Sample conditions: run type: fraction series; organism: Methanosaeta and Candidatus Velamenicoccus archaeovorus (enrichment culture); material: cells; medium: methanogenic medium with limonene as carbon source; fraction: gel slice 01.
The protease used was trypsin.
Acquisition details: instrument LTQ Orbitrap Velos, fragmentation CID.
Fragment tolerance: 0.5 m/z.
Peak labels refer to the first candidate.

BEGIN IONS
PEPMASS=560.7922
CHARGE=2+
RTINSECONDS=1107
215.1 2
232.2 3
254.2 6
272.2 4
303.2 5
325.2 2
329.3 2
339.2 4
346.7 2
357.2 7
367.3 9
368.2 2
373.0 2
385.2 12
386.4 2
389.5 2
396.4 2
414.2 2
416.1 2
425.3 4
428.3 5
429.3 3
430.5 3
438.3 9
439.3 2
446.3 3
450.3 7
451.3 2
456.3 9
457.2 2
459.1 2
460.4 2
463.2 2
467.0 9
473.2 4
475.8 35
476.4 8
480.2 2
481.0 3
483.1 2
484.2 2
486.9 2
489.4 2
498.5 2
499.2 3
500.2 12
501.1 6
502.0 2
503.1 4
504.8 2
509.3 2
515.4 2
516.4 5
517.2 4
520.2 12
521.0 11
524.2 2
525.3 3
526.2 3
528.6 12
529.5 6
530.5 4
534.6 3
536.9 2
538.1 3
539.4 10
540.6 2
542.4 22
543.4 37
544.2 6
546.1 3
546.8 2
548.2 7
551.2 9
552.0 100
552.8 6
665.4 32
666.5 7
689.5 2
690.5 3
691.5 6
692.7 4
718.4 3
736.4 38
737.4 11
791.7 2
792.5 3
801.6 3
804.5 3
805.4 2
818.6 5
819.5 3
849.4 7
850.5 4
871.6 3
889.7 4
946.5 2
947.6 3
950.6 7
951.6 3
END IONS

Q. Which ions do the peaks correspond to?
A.
- 232.2: y(2) +GR
- 303.2: y(3) +A
- 450.3: y(4) +M[Oxidation]
- 665.4: y(6) +TN
- 736.4: y(7) +A
- 849.4: y(8) +I
- 950.6: y(9) +T
- 475.8: y(9)++
- 272.2: b(3) +AVT
- 385.2: b(4) +I
- 456.3: b(5) +A
- 946.5: b(10)
- 718.4: y(7)-H2O
- 467.0: y(9)-H2O++
- 254.2: b(3)-H2O
- 367.3: b(4)-H2O
- 438.3: b(5)-H2O
- 539.4: b(6)-H2O
- 552.0: parent-H2O++
- 368.2: b(4)-H2O iso1
- 439.3: b(5)-H2O iso1
- 451.3: y(4) iso1
- 457.2: b(5) iso1
- 666.5: y(6) iso1
- 737.4: y(7) iso1
- 850.5: y(8) iso1
- 951.6: y(9) iso1

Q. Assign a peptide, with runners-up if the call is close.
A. AVTIATNM[Oxidation]AGR
ID confidence: firm

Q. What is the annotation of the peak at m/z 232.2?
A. m/z: 232.2 | Ion: y(2) | Description: the last 2 residues (GR), charge 1+

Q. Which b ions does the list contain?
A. b3, b4, b5 and b10.

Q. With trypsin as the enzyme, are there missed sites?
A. Missed sites: 0.

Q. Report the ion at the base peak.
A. m/z 552.0 is parent-H2O++: the whole peptide after loss of water.